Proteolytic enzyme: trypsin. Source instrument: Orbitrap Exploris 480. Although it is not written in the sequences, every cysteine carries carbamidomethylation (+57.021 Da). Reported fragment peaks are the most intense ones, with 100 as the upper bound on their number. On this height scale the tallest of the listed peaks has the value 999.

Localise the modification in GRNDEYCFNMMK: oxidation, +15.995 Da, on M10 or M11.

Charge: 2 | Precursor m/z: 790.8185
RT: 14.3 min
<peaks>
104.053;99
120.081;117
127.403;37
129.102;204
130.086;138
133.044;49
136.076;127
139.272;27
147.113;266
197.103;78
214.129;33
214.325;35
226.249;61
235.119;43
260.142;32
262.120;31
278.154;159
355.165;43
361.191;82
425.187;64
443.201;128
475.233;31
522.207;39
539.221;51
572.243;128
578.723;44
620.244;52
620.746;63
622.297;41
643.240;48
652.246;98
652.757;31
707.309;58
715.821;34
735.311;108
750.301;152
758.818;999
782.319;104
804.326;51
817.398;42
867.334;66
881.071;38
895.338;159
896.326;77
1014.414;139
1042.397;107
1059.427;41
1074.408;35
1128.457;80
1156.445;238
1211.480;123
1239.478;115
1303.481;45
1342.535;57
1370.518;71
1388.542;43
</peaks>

Modification at M10 explains y2 at 278.154, b10^2+ at 652.246 and b10 at 1303.481; modification at M11 does not. The modified site is M10, giving GRNDEYCFNM(+15.99)MK.

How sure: very high, 99%
Interpreted peaks: 758.818 = precursor-CH4SO^2+ | 147.113 = y1 | 1156.445 = b9 | 129.102 = y1-H2O | 278.154 = y2 | 895.338 = b7 | 1014.414 = a8 | 130.086 = y1-NH3 | 572.243 = b5 | 443.201 = b4 | 136.076 = imm(Y) | 120.081 = imm(F) | 1239.478 = b10-CH4SO | 735.311 = b6 | 1042.397 = b8 | 782.319 = precursor-NH3^2+ | 104.053 = imm(M) | 652.246 = b10^2+ | 361.191 = y3-CH4SO | 1128.457 = a9 | 197.103 = b2-NH3 | 1370.518 = b11-CH4SO | 425.187 = y3 | 707.309 = a6 | 539.221 = y4 | 133.044 = imm(C(cam)) | 643.240 = b10-H2O^2+ | 1303.481 = b10 | 578.723 = b9^2+ | 622.297 = y5-CH4SO | 522.207 = y4-NH3 | 214.129 = b2 | 260.142 = y2-H2O | 475.233 = y4-CH4SO | 262.120 = int(FN)